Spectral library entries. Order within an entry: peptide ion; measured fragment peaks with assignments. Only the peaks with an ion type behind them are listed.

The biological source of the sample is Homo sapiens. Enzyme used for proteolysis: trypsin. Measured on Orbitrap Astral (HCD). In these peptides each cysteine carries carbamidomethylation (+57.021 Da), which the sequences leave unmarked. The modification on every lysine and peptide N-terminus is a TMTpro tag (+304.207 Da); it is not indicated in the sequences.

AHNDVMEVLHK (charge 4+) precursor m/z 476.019
110.071  973 = immonium H
294.693  878 = y_2(2+)
305.213  209 = whole tag
348.255  182 = a_1
351.235  230 = y_3(2+)
371.693  999 = b_4(2+)
376.252  551 = b_1
421.224  649 = b_5(2+)
451.319  841 = y_1
484.250  148 = b_10(3+)
486.745  656 = b_6(2+)
513.305  146 = b_2
542.757  173 = b_7-NH3(2+)
551.265  230 = b_7(2+)
588.379  310 = y_2
742.374  183 = b_4
Confidence in the match: 99%

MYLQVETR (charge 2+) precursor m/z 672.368
112.087  115 = immonium R-NH3
136.076  65 = immonium Y
158.092  178 = y_1-NH3
175.119  536 = y_1
259.139  226 = y_2-NH3
276.166  999 = y_2
305.213  157 = whole tag
388.182  68 = y_3-NH3
405.210  257 = y_3
408.260  130 = a_1
436.253  341 = b_1
487.252  49 = y_4-NH3
504.276  84 = y_4
571.322  64 = a_2
599.317  325 = b_2
615.307  52 = y_5-NH3
632.336  93 = y_5
712.399  221 = b_3
812.461  51 = a_4
840.460  364 = b_4
908.481  232 = y_7
939.533  54 = b_5
1068.573  70 = b_6
Confidence in the match: 99%

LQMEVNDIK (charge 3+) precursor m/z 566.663
202.082  65 = ND-CO internal
214.118  49 = VN internal
230.075  91 = ND internal
261.091  90 = ME internal
305.213  153 = whole tag
329.144  74 = VND internal
390.304  76 = a_1
418.298  392 = b_1
451.319  999 = y_1
546.356  706 = b_2
564.403  348 = y_2
649.403  35 = a_3
677.397  375 = b_3
679.428  135 = y_3
775.468  64 = y_4-H2O
776.447  74 = y_4-NH3
778.447  74 = a_4
793.476  57 = y_4
806.440  558 = b_4
877.512  42 = a_5
905.502  119 = b_5
1019.546  64 = b_6
Confidence in the match: 99%

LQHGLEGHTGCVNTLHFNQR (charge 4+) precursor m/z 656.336
110.071  999 = immonium H
342.209  150 = b_3(2+)
370.722  188 = b_4(2+)
390.303  179 = a_1
418.298  293 = b_1
498.918  308 = b_11(3+)
546.357  250 = b_2
564.288  695 = y_4
701.344  639 = y_5
747.883  233 = b_11(2+)
814.426  182 = y_6
854.438  188 = b_13(2+)
915.473  286 = y_7
1029.520  236 = y_8
1328.633  168 = y_11-NH3
Confidence in the match: 99%